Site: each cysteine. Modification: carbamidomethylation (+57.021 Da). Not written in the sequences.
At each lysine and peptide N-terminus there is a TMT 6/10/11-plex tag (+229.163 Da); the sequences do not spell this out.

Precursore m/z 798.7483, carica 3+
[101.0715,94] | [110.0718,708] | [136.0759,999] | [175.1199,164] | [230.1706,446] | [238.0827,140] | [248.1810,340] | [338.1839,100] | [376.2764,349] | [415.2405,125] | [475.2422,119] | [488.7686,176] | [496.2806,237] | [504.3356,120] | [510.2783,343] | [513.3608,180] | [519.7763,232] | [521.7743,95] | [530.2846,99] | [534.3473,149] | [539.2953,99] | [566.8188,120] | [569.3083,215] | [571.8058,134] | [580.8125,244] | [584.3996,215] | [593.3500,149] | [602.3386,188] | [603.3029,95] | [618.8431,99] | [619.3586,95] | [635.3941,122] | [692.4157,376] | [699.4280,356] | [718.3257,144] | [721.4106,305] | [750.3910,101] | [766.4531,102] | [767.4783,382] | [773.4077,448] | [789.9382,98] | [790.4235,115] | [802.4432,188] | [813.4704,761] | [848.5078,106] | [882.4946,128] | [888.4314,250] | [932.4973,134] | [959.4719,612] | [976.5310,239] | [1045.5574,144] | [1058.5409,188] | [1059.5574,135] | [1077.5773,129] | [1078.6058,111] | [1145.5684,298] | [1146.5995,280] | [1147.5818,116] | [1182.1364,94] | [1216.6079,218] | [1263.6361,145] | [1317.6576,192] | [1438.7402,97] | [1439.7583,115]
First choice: VALADNYTTASVADGLQHYR
P(correct): 99%
Molecular formula: C102[13C]4H165N28[15N]O34 | Precursor error: +2.2 ppm | Cleavages seen: 16 of 19 | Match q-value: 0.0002 | From protein: E3 ubiquitin/ISG15 ligase TRIM25 (Trim25, Q6P7B3) | Position in protein: 484-503 | Taxon: Rattus norvegicus | Observed mass: 2393.223 Da | Residues the ladder does not order: V1-L3, G15-L16
Annotation:
[101.0715,94] Imm-Q | [110.0718,708] Imm-H | [136.0759,999] Imm-Y | [175.1199,164] y1+ | [230.1706,446] intact tag | [238.0827,140] unassigned | [248.1810,340] unassigned | [338.1839,100] y2+ | [376.2764,349] unassigned | [415.2405,125] unassigned | [475.2422,119] y3+ | [488.7686,176] unassigned | [496.2806,237] unassigned | [504.3356,120] unassigned | [510.2783,343] unassigned | [513.3608,180] b3+ | [519.7763,232] unassigned | [521.7743,95] unassigned | [530.2846,99] unassigned | [534.3473,149] unassigned | [539.2953,99] unassigned | [566.8188,120] unassigned | [569.3083,215] unassigned | [571.8058,134] unassigned | [580.8125,244] unassigned | [584.3996,215] b4+ | [593.3500,149] unassigned | [602.3386,188] unassigned | [603.3029,95] y4+ | [618.8431,99] unassigned | [619.3586,95] unassigned | [635.3941,122] unassigned | [692.4157,376] unassigned | [699.4280,356] b5+ | [718.3257,144] unassigned | [721.4106,305] unassigned | [750.3910,101] unassigned | [766.4531,102] unassigned | [767.4783,382] unassigned | [773.4077,448] y6+ | [789.9382,98] unassigned | [790.4235,115] unassigned | [802.4432,188] unassigned | [813.4704,761] b6+ | [848.5078,106] unassigned | [882.4946,128] unassigned | [888.4314,250] y7+ | [932.4973,134] unassigned | [959.4719,612] y8+ | [976.5310,239] b7+ | [1045.5574,144] unassigned | [1058.5409,188] y9+ | [1059.5574,135] b8-H2O+ | [1077.5773,129] b8+ | [1078.6058,111] unassigned | [1145.5684,298] y10+ | [1146.5995,280] unassigned | [1147.5818,116] unassigned | [1182.1364,94] unassigned | [1216.6079,218] y11+ | [1263.6361,145] unassigned | [1317.6576,192] y12+ | [1438.7402,97] unassigned | [1439.7583,115] unassigned

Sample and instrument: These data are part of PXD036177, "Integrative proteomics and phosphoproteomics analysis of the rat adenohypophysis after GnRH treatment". In terms of species, the sample is from Rattus norvegicus. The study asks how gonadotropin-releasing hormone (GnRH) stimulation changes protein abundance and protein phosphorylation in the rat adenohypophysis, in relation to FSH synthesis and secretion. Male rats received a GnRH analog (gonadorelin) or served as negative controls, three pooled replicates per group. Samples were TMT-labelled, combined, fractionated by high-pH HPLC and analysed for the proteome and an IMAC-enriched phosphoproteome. Sample conditions: material: adenohypophysis; multiplexed conditions: negative control and GnRH (gonadorelin) treated. The digest was prepared with trypsin. The mass spectrometer used was Q Exactive HF, with HCD as the fragmentation method.